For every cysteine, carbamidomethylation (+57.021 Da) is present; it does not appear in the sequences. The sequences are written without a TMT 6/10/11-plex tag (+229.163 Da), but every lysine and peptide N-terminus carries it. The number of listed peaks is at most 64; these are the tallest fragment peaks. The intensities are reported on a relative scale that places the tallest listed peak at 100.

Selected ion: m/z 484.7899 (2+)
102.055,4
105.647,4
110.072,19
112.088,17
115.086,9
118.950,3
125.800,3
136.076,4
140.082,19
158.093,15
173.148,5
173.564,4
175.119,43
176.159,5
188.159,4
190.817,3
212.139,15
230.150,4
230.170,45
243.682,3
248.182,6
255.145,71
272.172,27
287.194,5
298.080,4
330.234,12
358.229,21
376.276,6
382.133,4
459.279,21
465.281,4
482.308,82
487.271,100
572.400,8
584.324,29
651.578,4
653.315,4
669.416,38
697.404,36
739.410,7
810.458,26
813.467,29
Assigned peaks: 175.119: y1 +R, 272.172: y2 +P, 482.308: y4 +PL, 287.194: b1 +G, 358.229: b2 +A, 487.271: b3 +E, 584.324: b4 +P, 697.404: b5 +L, 158.093: y1-NH3, 255.145: y2-NH3, 465.281: y4-NH3, 330.234: a2, 459.279: a3, 669.416: a5, 102.055: imm(E), 112.088: imm(R-NH3), 230.170: tag ion
Candidate sequences: {"GAEPLPR": "secure"}
Chemical formula: C40[13C]4H74N11[15N]O12 | Calculated mass: 967.5654 Da | Precursor error: -0.1 ppm | Intensity explained: 74% | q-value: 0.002 | Measured neutral mass: 967.565 Da | Termini: one end was not made by the enzyme | Order taken from the database: none

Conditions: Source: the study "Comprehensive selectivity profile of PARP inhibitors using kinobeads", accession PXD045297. This one is from Homo sapiens. Recorded for this sample: material: lysate mix of HEK293, K-562, HepG2 cells and placenta; method: kinobeads pull-down, TMT labelled. Proteins were cut into peptides with trypsin.